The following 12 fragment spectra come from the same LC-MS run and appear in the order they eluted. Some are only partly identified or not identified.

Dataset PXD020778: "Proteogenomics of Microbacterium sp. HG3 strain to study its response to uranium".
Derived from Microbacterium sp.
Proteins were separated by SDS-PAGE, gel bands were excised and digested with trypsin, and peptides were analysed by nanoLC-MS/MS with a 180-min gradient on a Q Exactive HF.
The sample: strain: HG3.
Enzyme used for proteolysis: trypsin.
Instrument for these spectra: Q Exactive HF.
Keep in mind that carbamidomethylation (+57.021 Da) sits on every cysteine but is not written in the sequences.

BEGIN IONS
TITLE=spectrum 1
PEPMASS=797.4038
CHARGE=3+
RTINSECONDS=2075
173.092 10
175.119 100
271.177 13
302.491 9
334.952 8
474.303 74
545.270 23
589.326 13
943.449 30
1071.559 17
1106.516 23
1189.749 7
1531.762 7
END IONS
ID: EATSRPATEYPVVERDDSVIR (strong)
Modifications: none
Elemental formula: C101H164N30O37
Mass error: +0.9 ppm
Order not fixed by the main ion series: E1-R5, P6-E9, P11-D16, S18-I20
Peaks accounted for: 173.092 [a2], 175.119 [y1], 271.177 [y2-NH3], 474.303 [y4], 545.270 [b5], 589.326 [y5], 943.449 [b9], 1071.559 [y9-NH3], 1106.516 [b10]

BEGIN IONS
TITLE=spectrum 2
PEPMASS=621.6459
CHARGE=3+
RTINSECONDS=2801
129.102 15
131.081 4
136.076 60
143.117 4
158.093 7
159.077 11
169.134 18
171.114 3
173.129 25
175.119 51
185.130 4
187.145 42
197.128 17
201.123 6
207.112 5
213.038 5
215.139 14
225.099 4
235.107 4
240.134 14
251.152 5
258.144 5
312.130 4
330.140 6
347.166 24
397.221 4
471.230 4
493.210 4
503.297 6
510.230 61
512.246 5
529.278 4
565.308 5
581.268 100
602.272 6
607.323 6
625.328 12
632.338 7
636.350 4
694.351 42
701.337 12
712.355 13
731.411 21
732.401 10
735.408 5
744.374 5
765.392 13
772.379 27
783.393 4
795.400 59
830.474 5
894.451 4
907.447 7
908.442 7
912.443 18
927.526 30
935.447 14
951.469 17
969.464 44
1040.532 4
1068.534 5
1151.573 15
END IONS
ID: TVSHSLSAEGVTLAYGDR (very strong)
Modifications: none
Elemental formula: C79H127N23O29
Mass error: -0.6 ppm
Order not fixed by the main ion series: T1-V2, S3-S5, G16-D17
Peaks accounted for: 131.081 [internal-SA-CO], 136.076 [imm Y], 158.093 [y1-NH3], 159.077 [internal-SA], 173.129 [a2], 175.119 [y1], 185.130 [internal-LA], 187.145 [internal-TL-CO], 197.128 [internal-TL-H2O], 201.123 [b2], 207.112 [internal-AY-CO], 215.139 [internal-TL], 225.099 [internal-SH], 235.107 [internal-AY], 240.134 [internal-GVT-H2O], 258.144 [internal-GVT], 312.130 [internal-SHS], 330.140 [y3-NH3], 347.166 [y3], 510.230 [y4], 512.246 [b5], 581.268 [y5], 607.323 [b6-H2O], 625.328 [b6], 694.351 [y6], 765.392 [b8-H2O], 783.393 [b8], 795.400 [y7], 912.443 [b9], 969.464 [b10], 1040.532 [a11], 1068.534 [b11], 1151.573 [y11]
Likely co-fragmented peptide: RAGGEMVAYPVVETVQR [z=3] - 471.230 [b5], 503.297 [y4], 602.272 [b6], 632.338 [y5], 701.337 [b7], 772.379 [b8], 830.474 [y7], 927.526 [y8]

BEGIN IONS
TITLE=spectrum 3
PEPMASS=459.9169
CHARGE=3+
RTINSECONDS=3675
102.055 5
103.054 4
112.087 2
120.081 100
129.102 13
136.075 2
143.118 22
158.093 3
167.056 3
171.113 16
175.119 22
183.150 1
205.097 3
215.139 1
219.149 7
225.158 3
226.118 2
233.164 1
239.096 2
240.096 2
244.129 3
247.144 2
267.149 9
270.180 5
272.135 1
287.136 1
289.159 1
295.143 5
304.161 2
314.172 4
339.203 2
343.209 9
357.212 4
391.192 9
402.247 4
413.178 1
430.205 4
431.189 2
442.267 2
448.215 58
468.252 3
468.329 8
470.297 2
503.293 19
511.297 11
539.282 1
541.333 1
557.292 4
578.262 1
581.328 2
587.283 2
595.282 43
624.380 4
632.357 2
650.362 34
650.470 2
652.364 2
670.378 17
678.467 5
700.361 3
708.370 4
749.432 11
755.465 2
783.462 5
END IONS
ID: LDKLAEIFGSER (very strong)
Modifications: none
Elemental formula: C61H100N16O20
Mass error: -0.8 ppm
Order not fixed by the main ion series: L1-K3
Peaks accounted for: 102.055 [imm E], 112.087 [imm R-NH3], 120.081 [imm F], 158.093 [y1-NH3], 175.119 [y1], 205.097 [internal-FG], 244.129 [internal-DK], 287.136 [y2-NH3], 304.161 [y2], 314.172 [internal-LAE], 339.203 [b3-H2O], 357.212 [b3], 391.192 [y3], 430.205 [y4-H2O], 431.189 [y4-NH3], 442.267 [internal-KLAE], 448.215 [y4], 470.297 [b4], 541.333 [b5], 578.262 [y5-NH3], 595.282 [y5], 652.364 [b6-H2O], 670.378 [b6], 708.370 [y6], 755.465 [a7], 783.462 [b7]
Likely co-fragmented peptide: GLVFTLNR [z=2] - 171.113 [b2], 270.180 [b3], 289.159 [y2], 402.247 [y3], 503.293 [y4], 650.362 [y5], 749.432 [y6]

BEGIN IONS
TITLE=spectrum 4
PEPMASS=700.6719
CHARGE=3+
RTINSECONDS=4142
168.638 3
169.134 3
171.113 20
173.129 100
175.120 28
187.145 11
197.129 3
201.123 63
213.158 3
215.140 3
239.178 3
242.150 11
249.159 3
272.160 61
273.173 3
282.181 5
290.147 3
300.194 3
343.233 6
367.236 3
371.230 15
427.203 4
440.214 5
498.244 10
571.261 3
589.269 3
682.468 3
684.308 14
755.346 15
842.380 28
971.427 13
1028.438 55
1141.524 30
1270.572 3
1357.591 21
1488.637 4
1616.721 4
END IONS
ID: TVAVLGAMSELGESAGEAHDR (very strong)
Modifications: none
Elemental formula: C86H142N26O33S
Mass error: -0.7 ppm
Order not fixed by the main ion series: T1-V2, G6-A7, G16-E17
Peaks accounted for: 171.113 [internal-VA], 173.129 [a2], 175.120 [y1], 201.123 [b2], 213.158 [internal-VL], 242.150 [internal-LGA], 272.160 [b3], 290.147 [y2], 343.233 [a4], 371.230 [b4], 427.203 [y3], 498.244 [y4], 571.261 [y11²⁺], 684.308 [y6], 755.346 [y7], 842.380 [y8], 971.427 [y9], 1028.438 [y10], 1141.524 [y11], 1270.572 [y12], 1357.591 [y13], 1488.637 [y14], 1616.721 [y16]

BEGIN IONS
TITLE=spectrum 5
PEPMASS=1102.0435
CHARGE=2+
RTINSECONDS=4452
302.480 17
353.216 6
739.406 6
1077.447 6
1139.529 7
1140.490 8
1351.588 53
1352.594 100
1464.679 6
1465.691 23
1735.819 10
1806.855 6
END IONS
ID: IAGGVAGNVIPDACEVEVNYR (weak)
Peaks accounted for: 739.406 [b9], 1139.529 [y9], 1351.588 [y11], 1464.679 [y12]

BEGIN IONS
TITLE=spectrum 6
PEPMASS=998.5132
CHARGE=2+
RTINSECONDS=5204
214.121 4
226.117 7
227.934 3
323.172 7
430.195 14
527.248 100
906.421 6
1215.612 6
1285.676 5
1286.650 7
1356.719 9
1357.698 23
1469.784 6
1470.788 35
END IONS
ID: VGVYSFDHPIVAALPPQGE (weak); VGVYSFDHPVIAALPPQGE (very weak)
More than one peptide fits the precursor and some of the fragments.
Peaks accounted for under the best match: 323.172 [internal-PPQ], 430.195 [y4], 527.248 [y5], 1469.784 [b14]

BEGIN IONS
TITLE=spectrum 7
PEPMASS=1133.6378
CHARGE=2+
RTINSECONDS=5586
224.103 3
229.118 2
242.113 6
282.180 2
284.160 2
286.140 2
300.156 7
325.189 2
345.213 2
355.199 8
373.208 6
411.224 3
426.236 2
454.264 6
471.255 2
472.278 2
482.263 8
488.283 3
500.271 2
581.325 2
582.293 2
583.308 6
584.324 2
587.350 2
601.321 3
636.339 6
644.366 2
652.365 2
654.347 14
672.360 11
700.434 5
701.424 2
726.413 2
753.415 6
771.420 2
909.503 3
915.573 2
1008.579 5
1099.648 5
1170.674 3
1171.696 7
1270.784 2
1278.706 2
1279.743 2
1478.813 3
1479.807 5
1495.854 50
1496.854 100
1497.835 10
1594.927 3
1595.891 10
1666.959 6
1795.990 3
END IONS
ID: ATSIVEAVPEVAGQTILVNGVAK (strong)
Modifications: none
Elemental formula: C100H172N26O33
Mass error: +1.3 ppm
Order not fixed by the main ion series: A1-I4, P9-V11, G13-I16, N19-K23
Peaks accounted for: 229.118 [internal-VE], 242.113 [b3-H2O], 300.156 [internal-VEA], 345.213 [a4], 355.199 [b4-H2O], 373.208 [b4], 454.264 [b5-H2O], 471.255 [y5-NH3], 472.278 [b5], 488.283 [y5], 582.293 [internal-PEVAGQ], 583.308 [b6-H2O], 587.350 [y6], 601.321 [b6], 644.366 [a7], 654.347 [b7-H2O], 672.360 [b7], 700.434 [y7], 753.415 [b8-H2O], 771.420 [b8], 1099.648 [y11], 1170.674 [y12], 1478.813 [y15-NH3], 1479.807 [y15-NH3 iso1], 1495.854 [y15], 1594.927 [y16]

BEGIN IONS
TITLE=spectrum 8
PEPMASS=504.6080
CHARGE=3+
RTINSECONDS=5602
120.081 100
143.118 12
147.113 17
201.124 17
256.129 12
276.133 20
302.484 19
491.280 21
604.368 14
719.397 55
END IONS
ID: VTFGAFAVDLTTAAK (strong)
Modifications: none
Elemental formula: C70H110N16O21
Mass error: -0.6 ppm
Protein: HtaA domain-containing protein (NMQ05_02035, A0ACD4B7G2)
Order not fixed by the main ion series: V1-T2, F3-V8, T11-A14
Peaks accounted for: 120.081 [imm F], 147.113 [y1], 201.124 [b2], 276.133 [internal-FGA], 491.280 [y5], 604.368 [y6], 719.397 [y7]

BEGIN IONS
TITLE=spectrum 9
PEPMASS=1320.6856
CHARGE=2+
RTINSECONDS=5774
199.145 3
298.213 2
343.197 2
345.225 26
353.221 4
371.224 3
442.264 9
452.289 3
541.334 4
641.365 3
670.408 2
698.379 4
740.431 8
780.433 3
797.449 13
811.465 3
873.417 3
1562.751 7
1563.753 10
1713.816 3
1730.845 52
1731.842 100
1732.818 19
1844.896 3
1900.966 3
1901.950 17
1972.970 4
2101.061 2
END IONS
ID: VVVTAAQAGIPAPAFSSSLSYYDGIR (strong)
Modifications: none
Elemental formula: C120H186N30O37
Mass error: -1.1 ppm
Order not fixed by the main ion series: T4-A6, Q7-A8, P11-A12, P13-L19, S20-D23, G24-R26
Peaks accounted for: 199.145 [b2], 298.213 [b3], 343.197 [internal-VTAA], 345.225 [y3], 452.289 [b5-H2O], 541.334 [b6], 740.431 [b8], 780.433 [b9-NH3], 797.449 [b9], 873.417 [y7], 1562.751 [y14], 1563.753 [y14 iso1], 1713.816 [y16-NH3], 1730.845 [y16], 1731.842 [y16 iso1], 1900.966 [y18]

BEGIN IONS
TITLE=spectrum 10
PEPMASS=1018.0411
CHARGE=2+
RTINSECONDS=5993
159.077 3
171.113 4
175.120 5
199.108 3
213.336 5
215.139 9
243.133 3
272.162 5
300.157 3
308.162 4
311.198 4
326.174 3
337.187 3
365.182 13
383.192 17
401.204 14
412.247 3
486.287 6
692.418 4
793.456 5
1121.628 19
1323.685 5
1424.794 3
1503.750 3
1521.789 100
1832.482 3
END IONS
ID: ELTGLPTSDGGTLTSGLLFR (strong)
Modifications: none
Elemental formula: C89H147N23O31
Mass error: +2.1 ppm
Order not fixed by the main ion series: E1-L2, T3-G4, P6-T7, S8-D9, G10-L13, S15-F19
Peaks accounted for: 159.077 [internal-TG], 171.113 [internal-GL], 175.120 [y1], 199.108 [internal-PT], 215.139 [a2], 243.133 [b2], 272.162 [internal-LTG], 326.174 [b3-H2O], 383.192 [b4-H2O], 401.204 [b4], 692.418 [y6], 793.456 [y7], 1121.628 [y11], 1323.685 [y13], 1521.789 [y15]

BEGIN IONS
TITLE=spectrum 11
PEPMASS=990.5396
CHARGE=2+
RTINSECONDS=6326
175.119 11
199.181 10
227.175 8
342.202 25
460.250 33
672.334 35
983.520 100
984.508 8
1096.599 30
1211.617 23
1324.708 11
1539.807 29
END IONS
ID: ILDVGGTLDIPTLPDGIDR (very strong)
Modifications: none
Elemental formula: C87H146N22O30
Mass error: +3.6 ppm
Order not fixed by the main ion series: G5-T7, P11-L13, P14-D15, G16-D18
Peaks accounted for: 175.119 [y1], 199.181 [a2], 227.175 [b2], 342.202 [b3], 460.250 [y4], 672.334 [y6], 983.520 [y9], 1096.599 [y10], 1211.617 [y11], 1324.708 [y12], 1539.807 [y15]

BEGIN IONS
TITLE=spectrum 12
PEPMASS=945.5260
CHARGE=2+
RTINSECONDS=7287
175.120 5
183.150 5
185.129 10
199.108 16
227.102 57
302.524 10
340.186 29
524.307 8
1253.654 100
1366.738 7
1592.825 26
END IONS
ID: LALPELPTEYFIQSLR (strong)
Modifications: none
Elemental formula: C89H140N20O25
Mass error: +4.0 ppm
Order not fixed by the main ion series: L1-A2, P4-E5, P7-L15
Peaks accounted for: 175.120 [y1], 185.129 [b2], 199.108 [internal-PT], 227.102 [internal-PE], 340.186 [internal-LPE], 524.307 [b5], 1253.654 [y10], 1366.738 [y11], 1592.825 [y13]